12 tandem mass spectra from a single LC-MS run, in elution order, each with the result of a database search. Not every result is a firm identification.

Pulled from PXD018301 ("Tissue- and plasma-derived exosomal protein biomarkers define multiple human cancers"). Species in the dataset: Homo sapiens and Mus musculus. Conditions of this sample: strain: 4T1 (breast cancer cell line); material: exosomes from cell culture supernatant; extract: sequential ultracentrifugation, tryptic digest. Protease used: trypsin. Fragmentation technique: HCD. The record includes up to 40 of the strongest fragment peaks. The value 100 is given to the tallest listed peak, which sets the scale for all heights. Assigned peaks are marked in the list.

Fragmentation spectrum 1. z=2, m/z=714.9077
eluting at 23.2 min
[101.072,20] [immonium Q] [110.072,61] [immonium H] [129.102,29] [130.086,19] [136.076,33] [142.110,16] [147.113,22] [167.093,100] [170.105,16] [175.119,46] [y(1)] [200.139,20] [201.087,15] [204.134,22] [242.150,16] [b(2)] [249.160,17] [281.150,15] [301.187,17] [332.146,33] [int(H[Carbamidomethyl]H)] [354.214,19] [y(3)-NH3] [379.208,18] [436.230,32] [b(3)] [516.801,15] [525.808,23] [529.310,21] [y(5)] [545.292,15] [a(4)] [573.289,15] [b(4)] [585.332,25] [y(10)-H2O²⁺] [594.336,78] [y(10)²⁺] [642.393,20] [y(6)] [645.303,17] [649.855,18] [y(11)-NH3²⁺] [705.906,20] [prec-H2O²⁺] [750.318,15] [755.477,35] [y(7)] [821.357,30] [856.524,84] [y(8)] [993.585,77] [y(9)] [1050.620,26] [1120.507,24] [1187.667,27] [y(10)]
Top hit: IQH[Carbamidomethyl]HTLLASPVR
How sure: 0.45
Not ruled out: IQHH[Carbamidomethyl]TLLASPVR - 0.30
The fragments leave the site open.

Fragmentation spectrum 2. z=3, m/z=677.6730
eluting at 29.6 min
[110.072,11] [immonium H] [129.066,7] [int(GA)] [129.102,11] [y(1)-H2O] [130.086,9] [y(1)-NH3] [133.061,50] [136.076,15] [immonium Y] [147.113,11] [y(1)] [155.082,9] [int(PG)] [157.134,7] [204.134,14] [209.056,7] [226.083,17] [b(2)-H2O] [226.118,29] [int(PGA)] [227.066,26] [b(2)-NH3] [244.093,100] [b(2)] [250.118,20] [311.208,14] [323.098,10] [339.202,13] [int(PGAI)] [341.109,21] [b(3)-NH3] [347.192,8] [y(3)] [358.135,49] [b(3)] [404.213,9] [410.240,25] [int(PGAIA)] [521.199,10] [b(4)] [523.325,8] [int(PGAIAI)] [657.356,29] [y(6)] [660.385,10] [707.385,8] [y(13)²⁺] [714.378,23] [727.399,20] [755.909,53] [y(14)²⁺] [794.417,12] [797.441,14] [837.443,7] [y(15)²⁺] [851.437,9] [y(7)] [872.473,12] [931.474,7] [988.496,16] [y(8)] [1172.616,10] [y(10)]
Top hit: DQNYPGAIAIHH[Carbamidomethyl]PNVAEK
How sure: 0.30
Not ruled out: DQNYPGAIAIH[Carbamidomethyl]HPNVAEK - 0.25; DQNYPGAIAIHHPNVAE[Carbamidomethyl]K - 0.15
The fragments leave the site open.

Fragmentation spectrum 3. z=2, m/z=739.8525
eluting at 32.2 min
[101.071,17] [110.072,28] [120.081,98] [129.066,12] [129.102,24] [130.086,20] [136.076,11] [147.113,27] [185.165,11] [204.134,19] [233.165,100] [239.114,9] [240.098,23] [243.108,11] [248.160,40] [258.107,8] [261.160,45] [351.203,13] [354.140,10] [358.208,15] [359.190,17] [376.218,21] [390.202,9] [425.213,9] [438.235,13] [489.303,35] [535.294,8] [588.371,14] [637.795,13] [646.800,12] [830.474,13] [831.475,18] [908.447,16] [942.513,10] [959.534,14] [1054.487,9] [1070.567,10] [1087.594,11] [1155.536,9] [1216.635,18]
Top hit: unknown

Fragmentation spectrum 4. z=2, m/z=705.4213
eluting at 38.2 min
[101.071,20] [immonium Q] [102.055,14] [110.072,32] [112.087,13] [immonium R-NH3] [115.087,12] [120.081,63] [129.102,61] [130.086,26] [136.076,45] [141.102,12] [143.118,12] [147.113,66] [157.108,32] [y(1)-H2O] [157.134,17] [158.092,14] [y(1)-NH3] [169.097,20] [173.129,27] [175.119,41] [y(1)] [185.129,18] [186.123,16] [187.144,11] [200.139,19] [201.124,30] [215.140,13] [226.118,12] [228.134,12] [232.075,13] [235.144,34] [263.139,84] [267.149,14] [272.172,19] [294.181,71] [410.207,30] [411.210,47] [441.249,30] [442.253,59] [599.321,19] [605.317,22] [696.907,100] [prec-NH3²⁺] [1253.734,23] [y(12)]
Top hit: RQLLLAGLQNAGR
How sure: 0.60

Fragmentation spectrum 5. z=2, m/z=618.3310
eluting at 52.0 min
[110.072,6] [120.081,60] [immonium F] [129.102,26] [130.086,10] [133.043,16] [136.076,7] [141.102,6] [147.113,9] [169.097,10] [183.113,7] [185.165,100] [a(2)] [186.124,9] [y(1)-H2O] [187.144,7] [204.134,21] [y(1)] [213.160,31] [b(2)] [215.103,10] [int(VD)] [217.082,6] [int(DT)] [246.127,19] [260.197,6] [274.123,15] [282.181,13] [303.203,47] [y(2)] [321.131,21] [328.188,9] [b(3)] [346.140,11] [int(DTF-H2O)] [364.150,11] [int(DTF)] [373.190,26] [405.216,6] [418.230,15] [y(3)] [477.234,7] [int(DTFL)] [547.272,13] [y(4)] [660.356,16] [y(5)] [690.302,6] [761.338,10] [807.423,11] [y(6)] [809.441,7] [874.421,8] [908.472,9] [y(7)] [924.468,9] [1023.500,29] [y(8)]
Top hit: LVDTFLEDVK[Carbamidomethyl]
How sure: 0.25
Not ruled out: LVDTFLED[Carbamidomethyl]VK - 0.20
The fragments leave the site open.

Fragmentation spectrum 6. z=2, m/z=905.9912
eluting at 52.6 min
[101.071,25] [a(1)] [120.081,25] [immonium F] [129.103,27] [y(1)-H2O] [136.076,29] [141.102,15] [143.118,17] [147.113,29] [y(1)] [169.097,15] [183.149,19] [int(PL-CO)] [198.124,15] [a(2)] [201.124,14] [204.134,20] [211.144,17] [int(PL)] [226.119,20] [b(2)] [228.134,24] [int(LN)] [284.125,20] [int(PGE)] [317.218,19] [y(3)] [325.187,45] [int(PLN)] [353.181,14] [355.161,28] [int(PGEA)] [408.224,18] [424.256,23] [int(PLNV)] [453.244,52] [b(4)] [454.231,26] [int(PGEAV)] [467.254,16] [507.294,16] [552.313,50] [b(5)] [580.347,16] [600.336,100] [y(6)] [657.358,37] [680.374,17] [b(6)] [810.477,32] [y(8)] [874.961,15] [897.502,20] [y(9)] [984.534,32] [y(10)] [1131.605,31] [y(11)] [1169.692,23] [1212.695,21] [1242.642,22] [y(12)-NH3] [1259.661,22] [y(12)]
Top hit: [Carbamidomethyl]-APLNVQFSSPLPGEAVK
How sure: 0.75

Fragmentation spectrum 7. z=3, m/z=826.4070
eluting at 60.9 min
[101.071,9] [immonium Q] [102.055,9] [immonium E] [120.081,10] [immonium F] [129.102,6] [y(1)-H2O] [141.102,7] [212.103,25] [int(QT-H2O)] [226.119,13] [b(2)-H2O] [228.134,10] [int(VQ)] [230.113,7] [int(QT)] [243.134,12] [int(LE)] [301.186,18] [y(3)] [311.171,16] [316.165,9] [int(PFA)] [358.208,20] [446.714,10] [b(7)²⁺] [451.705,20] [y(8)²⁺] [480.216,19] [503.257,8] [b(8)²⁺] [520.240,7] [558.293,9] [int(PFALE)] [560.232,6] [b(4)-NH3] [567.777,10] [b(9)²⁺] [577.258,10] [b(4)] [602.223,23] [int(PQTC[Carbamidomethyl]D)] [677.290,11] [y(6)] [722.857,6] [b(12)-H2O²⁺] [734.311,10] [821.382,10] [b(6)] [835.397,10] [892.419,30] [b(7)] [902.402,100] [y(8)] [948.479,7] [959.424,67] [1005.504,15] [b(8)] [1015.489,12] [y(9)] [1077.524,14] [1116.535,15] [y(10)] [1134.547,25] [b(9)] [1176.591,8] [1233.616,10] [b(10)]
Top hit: KDE[Carbamidomethyl]FPFALEVQTLPQTC[Carbamidomethyl]DGPK
How sure: 0.35
Not ruled out: KD[Carbamidomethyl]EFPFALEVQTLPQTC[Carbamidomethyl]DGPK - 0.15; [Carbamidomethyl]-KDEFPFALEVQTLPQTC[Carbamidomethyl]DGPK - 0.05; K[Carbamidomethyl]DEFPFALEVQTLPQTC[Carbamidomethyl]DGPK - 0.05
The fragments leave the site open.

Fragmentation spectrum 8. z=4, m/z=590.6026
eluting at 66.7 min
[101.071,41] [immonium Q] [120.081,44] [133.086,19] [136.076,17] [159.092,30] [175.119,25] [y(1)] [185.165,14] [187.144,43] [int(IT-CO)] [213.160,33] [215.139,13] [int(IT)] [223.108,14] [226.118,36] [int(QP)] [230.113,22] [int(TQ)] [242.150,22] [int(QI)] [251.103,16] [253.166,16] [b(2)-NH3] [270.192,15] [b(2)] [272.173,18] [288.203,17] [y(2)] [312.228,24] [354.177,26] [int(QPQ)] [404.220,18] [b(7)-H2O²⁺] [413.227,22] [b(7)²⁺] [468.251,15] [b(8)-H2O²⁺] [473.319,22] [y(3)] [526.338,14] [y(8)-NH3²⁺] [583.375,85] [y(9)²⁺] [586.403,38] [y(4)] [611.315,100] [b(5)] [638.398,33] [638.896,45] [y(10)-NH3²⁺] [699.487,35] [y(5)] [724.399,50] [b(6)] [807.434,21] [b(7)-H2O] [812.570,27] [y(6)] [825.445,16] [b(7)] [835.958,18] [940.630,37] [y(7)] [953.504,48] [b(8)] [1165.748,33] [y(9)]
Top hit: LRPEDITQIQPQQLLLK[Carbamidomethyl]LR
How sure: 0.90
Share of listed intensity explained: 76%
Bonds covered: 13 of 18

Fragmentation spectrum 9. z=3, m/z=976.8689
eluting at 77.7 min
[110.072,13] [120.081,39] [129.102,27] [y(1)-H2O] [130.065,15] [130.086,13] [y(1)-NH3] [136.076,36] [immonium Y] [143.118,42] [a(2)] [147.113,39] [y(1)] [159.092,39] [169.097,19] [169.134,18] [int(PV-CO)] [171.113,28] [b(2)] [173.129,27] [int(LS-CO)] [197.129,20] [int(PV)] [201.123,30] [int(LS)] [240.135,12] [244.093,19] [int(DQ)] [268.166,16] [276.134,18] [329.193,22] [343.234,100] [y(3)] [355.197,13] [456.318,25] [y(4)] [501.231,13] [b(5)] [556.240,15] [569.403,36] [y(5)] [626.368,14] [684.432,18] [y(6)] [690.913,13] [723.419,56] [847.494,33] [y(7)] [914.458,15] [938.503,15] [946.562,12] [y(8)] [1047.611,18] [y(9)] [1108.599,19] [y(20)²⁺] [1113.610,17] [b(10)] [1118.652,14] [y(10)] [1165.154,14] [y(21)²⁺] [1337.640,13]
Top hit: AVDQSVLLMRPEAELSAATVYN[Deamidated]LLPVK
How sure: 0.99
Share of listed intensity explained: 64%
Bonds covered: 14 of 26

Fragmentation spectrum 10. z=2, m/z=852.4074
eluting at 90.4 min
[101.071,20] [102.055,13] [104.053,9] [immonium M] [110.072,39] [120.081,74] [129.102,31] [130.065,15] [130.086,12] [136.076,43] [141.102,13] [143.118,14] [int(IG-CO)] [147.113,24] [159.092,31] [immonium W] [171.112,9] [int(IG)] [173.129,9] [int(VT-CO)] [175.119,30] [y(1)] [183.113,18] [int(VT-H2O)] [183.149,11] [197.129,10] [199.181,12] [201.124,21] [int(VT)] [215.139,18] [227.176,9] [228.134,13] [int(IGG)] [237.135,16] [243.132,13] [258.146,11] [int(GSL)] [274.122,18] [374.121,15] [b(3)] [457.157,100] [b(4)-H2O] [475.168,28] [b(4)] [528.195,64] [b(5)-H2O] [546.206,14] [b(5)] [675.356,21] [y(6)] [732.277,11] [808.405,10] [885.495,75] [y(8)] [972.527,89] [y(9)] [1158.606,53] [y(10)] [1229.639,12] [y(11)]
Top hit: C[Pyro-carbamidomethyl]MVTAWSPIGGSLWR
How sure: 0.70

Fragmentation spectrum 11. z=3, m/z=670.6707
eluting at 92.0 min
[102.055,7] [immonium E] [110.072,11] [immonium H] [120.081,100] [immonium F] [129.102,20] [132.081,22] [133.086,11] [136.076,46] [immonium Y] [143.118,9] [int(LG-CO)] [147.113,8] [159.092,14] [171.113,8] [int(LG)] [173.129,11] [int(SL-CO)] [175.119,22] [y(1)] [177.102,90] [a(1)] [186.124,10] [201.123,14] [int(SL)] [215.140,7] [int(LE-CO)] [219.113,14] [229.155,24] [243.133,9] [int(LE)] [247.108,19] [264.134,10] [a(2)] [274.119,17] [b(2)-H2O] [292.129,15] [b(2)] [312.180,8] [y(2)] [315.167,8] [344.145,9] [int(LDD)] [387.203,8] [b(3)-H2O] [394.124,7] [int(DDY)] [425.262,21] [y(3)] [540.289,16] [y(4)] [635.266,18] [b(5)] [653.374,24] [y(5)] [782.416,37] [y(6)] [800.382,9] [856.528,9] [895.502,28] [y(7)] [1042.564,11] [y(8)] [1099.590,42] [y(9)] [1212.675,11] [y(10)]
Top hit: [Carbamidomethyl]-FSLDDYLGFLELDLHR
How sure: 0.70

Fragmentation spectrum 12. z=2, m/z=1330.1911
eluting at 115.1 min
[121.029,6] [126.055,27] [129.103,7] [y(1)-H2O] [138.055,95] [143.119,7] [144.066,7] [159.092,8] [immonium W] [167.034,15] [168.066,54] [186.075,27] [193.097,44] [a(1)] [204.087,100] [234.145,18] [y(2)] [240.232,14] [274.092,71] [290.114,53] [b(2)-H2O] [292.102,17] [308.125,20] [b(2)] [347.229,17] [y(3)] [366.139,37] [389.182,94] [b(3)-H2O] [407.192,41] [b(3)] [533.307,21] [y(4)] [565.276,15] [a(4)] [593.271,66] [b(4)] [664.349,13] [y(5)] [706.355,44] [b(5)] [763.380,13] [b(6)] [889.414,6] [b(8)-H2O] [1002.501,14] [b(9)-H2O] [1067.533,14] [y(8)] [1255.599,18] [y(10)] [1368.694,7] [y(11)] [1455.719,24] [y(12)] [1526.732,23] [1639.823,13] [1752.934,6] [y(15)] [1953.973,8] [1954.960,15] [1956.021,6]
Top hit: [Carbamidomethyl]-YSVWIGGSILASLSTFQQMWISK
How sure: 0.75